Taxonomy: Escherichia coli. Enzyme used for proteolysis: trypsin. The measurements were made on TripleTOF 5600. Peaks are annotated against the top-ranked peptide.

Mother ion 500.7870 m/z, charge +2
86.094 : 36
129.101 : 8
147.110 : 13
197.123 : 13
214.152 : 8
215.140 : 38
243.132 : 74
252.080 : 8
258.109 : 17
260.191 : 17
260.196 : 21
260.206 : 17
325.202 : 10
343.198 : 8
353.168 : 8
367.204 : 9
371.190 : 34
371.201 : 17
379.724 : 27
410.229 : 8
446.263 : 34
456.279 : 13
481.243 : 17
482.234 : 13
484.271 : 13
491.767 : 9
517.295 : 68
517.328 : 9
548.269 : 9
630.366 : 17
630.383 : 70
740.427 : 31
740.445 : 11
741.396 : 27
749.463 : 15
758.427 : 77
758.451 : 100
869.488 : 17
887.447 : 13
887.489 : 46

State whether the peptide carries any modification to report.
The answer is no.

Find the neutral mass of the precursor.
Neutral mass = 2 × (m/z − 1.00728) = 999.559 Da.

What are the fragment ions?
m/z 147.110: y1 +K
m/z 260.196: y2 +I
m/z 446.263: y4 +AD
m/z 517.295: y5 +A
m/z 630.383: y6 +I
m/z 758.451: y7 +Q
m/z 379.724: y7++
m/z 887.489: y8 +E
m/z 243.132: b2 +LE
m/z 371.190: b3 +Q
m/z 484.271: b4 +I
m/z 129.101: y1-H2O
m/z 740.427: y7-H2O
m/z 869.488: y8-H2O
m/z 215.140: a2
m/z 343.198: a3
m/z 456.279: a4
m/z 258.109: int. EQ
m/z 86.094: imm L/I

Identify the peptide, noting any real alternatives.
LEQIAADIK
Estimated confidence: very high, 99%
Other candidates: none in contention

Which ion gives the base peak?
m/z 758.451 is labelled y7, which refers to the last 7 residues (QIAADIK), charge 1+.

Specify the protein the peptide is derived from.
Chaperone SurA (surA, P0ABZ8), residues 307 to 315.

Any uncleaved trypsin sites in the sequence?
There are none.

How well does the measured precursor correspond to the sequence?
The deviation from the calculated m/z of 500.7873 is -0.6 ppm.